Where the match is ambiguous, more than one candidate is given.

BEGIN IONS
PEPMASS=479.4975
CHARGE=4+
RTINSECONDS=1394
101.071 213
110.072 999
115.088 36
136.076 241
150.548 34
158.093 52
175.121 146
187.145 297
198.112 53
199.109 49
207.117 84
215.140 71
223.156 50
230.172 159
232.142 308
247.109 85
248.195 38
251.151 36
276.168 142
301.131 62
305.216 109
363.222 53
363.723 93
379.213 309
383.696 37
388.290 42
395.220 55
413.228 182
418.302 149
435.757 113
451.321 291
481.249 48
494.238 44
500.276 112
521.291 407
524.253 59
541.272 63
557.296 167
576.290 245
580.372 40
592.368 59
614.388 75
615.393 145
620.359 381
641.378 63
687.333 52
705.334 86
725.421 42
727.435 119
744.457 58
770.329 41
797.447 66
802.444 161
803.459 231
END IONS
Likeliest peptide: [TMTpro]-TDVHLENPEYHTR, 0.99
Modified residues: a TMTpro tag on the N-terminus; Molecular formula: C77[13C]7H128N22[15N]2O27; Mass error: +2.7 ppm; Share of listed intensity explained: 56%; Cleavages seen: 11 of 12; Protein match: GTPase-activating Rap/Ran-GAP domain-like protein 3 (Garnl3, Q3V0G7); Residues: 108-120
Assignments: Imm-H (110.072), Imm-Y (136.076), y1-NH3 (158.093), y1 (175.121), y3-H2O²⁺ (198.112), y3²⁺ (207.117), internal HL-CO (223.156), internal HL (251.151), y2 (276.168), internal YH (301.131), cleaved tag (305.216), b4²⁺ (379.213), y3-H2O (395.220), y3 (413.228), b5²⁺ (435.757), internal HLEN (494.238), b6²⁺ (500.276), b2 (521.291), b7²⁺ (557.296), y4 (576.290), a3 (592.368), b3 (620.359), y5 (705.334)

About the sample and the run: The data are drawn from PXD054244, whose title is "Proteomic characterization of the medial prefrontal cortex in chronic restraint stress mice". Origin (species): Mus musculus. Digestion enzyme: trypsin. The data come from Orbitrap Fusion Lumos.